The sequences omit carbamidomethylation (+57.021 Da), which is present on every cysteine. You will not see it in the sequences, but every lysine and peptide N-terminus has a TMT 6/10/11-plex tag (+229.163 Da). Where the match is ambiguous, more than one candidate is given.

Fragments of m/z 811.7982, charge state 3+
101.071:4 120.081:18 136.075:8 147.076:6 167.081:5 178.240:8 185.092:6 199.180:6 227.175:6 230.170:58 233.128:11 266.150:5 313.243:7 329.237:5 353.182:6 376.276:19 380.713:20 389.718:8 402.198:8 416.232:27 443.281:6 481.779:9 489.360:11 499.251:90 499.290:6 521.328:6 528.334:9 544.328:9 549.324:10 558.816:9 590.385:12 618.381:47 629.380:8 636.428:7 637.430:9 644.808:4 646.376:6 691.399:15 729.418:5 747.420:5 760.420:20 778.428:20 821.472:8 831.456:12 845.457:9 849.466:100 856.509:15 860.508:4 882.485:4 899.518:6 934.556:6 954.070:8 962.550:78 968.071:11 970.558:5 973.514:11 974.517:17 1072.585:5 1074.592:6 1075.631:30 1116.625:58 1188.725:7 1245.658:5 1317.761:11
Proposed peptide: VNTFSALLLEPYKPPSAQ [99%]
Elemental formula: C108[13C]8H183N23[15N]2O31
Error: +0.3 ppm
Matched intensity: 73%
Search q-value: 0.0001
From protein: ArsA/GET3 Anion-transporting ATPase-like domain-containing protein (GET3, A0ABI8AKK6)
Residues: 331-348
Protein's organism: Felis catus
Observed mass: 2432.373 Da
Residues the ladder does not order: P11-Y12, P15-A17
Ion assignments:
101.071 4 Imm-Q
120.081 18 Imm-F
136.075 8 Imm-Y
147.076 6 y1
167.081 5 int(PS-H2O)
178.240 8 unknown
185.092 6 int(PS)
199.180 6 int(LL-CO)
227.175 6 int(LL)
230.170 58 cleaved tag
233.128 11 unknown
266.150 5 unknown
313.243 7 unknown
329.237 5 b1
353.182 6 int(PPSA)
376.276 19 unknown
380.713 20 unknown
389.718 8 unknown
402.198 8 y4
416.232 27 unknown
443.281 6 b2
481.779 9 unknown
489.360 11 unknown
499.251 90 y5
499.290 6 unknown
521.328 6 int(YK)
528.334 9 unknown
544.328 9 b3
549.324 10 unknown
558.816 9 y8^2
590.385 12 unknown
618.381 47 int(PYK)
629.380 8 unknown
636.428 7 unknown
637.430 9 unknown
644.808 4 unknown
646.376 6 unknown
691.399 15 b4
729.418 5 unknown
747.420 5 int(EPYK)
760.420 20 b5-H2O
778.428 20 b5
821.472 8 a6
831.456 12 b6-H2O
845.457 9 unknown
849.466 100 b6
856.509 15 y6
860.508 4 unknown
882.485 4 unknown
899.518 6 int(PYKPPS)
934.556 6 a7
954.070 8 unknown
962.550 78 b7
968.071 11 b13^2
970.558 5 unknown
973.514 11 unknown
974.517 17 unknown
1072.585 5 unknown
1074.592 6 unknown
1075.631 30 b8
1116.625 58 y8
1188.725 7 b9
1245.658 5 y9
1317.761 11 b10

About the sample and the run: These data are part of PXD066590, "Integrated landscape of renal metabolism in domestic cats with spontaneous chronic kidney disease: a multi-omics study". The sample analysed here came from Felis catus. The sample: material: kidney medulla. Proteins were cut into peptides with trypsin. The instrument used was Orbitrap Fusion Lumos.